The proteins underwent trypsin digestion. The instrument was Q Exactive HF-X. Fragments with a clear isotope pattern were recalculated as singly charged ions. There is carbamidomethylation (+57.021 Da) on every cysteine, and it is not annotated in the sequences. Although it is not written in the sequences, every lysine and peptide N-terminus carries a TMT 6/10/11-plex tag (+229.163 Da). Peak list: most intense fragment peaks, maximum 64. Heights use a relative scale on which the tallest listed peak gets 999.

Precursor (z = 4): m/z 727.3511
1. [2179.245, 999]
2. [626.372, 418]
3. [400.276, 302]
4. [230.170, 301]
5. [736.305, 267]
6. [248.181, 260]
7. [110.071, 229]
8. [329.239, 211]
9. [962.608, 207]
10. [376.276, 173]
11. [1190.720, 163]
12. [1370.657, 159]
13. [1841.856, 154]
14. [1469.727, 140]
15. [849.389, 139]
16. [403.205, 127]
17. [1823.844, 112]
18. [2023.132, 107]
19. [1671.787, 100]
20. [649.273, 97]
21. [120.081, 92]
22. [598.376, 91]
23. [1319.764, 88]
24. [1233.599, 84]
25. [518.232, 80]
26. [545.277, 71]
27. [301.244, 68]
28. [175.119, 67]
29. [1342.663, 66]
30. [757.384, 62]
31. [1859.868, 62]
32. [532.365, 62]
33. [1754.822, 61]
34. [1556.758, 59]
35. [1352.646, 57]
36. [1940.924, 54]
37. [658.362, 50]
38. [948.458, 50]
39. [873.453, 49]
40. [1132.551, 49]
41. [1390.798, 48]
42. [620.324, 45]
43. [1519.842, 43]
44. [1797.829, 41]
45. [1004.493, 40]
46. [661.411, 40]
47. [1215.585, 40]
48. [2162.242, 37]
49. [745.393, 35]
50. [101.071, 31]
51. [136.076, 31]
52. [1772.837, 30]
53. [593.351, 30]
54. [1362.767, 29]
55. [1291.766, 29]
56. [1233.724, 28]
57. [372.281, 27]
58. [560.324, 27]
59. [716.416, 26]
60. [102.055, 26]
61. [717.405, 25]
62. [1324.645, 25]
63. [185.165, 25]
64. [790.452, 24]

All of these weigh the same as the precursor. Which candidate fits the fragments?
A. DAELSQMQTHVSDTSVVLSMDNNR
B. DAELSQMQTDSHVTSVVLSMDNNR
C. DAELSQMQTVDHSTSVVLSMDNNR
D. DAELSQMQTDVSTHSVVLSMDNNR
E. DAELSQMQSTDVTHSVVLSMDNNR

Choice A, DAELSQMQTHVSDTSVVLSMDNNR. The b and y ion matches total 20 for A, 17 for B, 17 for C, 16 for D and 15 for E.

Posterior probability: 0.99
Annotation: 175.119 (y1), 403.205 (y3), 518.232 (y4), 649.273 (y5), 736.305 (y6), 849.389 (y7), 948.458 (y8), 545.277 (b3), 658.362 (b4), 745.393 (b5), 873.453 (b6), 1004.493 (b7), 1132.551 (b8), 1233.599 (b9), 1370.657 (b10), 1469.727 (b11), 1556.758 (b12), 1671.787 (b13), 1772.837 (b14), 1859.868 (b15), 1215.585 (b9-H2O), 1352.646 (b10-H2O), 1754.822 (b14-H2O), 1841.856 (b15-H2O), 1940.924 (b16-H2O), 1342.663 (a10), 101.071 (imm. Q), 102.055 (imm. E), 110.071 (imm. H), 230.170 (cleaved tag)